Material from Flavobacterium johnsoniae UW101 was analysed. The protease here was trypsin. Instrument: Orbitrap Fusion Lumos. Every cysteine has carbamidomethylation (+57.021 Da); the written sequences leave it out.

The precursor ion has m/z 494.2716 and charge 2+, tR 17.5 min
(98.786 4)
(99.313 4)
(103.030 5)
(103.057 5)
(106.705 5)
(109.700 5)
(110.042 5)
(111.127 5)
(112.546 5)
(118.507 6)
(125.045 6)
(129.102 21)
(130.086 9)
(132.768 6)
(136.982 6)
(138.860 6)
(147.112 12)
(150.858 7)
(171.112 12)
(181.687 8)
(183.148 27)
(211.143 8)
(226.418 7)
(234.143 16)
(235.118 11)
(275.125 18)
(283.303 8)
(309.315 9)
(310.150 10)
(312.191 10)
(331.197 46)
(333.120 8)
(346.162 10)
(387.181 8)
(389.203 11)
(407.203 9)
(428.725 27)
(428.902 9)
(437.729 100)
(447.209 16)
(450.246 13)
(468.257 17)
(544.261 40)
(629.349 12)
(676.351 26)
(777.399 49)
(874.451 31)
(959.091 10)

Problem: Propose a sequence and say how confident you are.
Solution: LPTAHHPSK
Est. probability: 0.99

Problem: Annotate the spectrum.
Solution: 437.729 is y(8)^2+, 777.399 is y(7), 331.197 is y(3), 544.261 is PTAHH internal, 874.451 is y(8), 428.725 is y(8)-H2O^2+, 183.148 is a(2), 676.351 is y(6), 129.102 is y(1)-H2O, 275.125 is HH internal, 468.257 is y(4), 447.209 is TAHH internal, 234.143 is y(2), 450.246 is y(4)-H2O, 147.112 is y(1), 389.203 is y(7)^2+, 235.118 is HP internal, 310.150 is TAH internal, 346.162 is AHH internal, 312.191 is b(3), 130.086 is y(1)-NH3, 407.203 is PTAH internal, 211.143 is b(2)

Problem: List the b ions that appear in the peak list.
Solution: b2 and b3.

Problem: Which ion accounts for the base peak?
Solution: m/z 437.729 is labelled y(8)^2+, which refers to the last 8 residues (PTAHHPSK), charge 2+.

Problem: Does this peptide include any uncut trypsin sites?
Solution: No.

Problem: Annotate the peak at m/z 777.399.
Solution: The ion y(7) gives the peak at m/z 777.399; it corresponds to the last 7 residues (TAHHPSK), charge 1+.